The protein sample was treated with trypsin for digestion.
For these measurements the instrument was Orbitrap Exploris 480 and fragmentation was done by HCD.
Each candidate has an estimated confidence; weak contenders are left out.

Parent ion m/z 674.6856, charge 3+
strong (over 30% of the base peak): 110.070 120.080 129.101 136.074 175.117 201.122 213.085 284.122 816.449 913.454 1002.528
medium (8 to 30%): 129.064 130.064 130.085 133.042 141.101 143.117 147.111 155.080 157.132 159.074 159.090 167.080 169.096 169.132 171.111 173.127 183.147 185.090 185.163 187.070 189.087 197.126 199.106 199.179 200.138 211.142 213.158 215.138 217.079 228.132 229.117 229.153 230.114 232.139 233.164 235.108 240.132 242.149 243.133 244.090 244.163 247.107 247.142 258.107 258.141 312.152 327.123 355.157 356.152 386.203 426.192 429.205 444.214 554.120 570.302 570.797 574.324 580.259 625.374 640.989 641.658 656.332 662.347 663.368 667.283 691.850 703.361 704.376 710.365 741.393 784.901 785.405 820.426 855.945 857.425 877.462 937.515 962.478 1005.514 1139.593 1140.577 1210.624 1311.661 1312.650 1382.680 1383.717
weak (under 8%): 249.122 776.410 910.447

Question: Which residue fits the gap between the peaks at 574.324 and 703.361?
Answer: The gap amounts to 129.037; the matching residue is glutamate (E) at residue mass 129.043.

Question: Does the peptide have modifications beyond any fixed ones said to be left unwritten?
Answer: The answer is no.

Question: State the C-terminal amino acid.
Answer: Arginine, symbol R.

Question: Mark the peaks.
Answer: {"y1 +R": 175.117, "y2 +G": 232.139, "y5 +TQL": 574.324, "y6 +E": 703.361, "y7 +L": 816.449, "y8 +W": 1002.528, "y9 +H": 1139.593, "y9 2+": 570.302, "y10 +A": 1210.624, "y11 +T": 1311.661, "y11 2+": 656.332, "y12 +A": 1382.680, "y12 2+": 691.850, "y13 2+ +V": 741.393, "y14 2+ +S": 784.901, "y15 2+ +A": 820.426, "y16 2+ +A": 855.945, "y17 2+ +D": 913.454, "y18 3+ +P": 641.658, "b2 +VP": 197.126, "b3 +D": 312.152, "y14-NH3 2+": 776.410, "a2": 169.132, "internal AAS": 230.114, "internal ASV-H2O": 240.132, "internal DAA": 258.107, "internal ASV": 258.141, "internal PDA": 284.122, "internal PDAA": 355.157, "imm. H": 110.070, "imm. W": 159.090, "y14 2+ isotope": 785.405}

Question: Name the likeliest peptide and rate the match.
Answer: VPDAASVATAHWLETQLGR (0.99)